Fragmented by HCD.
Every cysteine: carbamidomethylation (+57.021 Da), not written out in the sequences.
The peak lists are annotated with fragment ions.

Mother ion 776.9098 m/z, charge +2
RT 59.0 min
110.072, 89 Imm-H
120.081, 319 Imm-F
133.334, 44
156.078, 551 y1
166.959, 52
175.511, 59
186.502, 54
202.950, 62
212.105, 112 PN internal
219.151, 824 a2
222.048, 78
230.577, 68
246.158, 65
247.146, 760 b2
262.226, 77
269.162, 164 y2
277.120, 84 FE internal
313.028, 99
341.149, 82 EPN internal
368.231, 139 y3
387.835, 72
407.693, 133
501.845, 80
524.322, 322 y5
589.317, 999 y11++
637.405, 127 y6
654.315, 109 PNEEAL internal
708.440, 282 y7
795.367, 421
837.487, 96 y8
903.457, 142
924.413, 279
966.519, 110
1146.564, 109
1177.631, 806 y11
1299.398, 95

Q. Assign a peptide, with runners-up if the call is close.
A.
1. VFEPNEEALGVVLH (99%)

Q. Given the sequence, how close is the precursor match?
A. The m/z calculates to 776.9039, so the error is +7.6 ppm.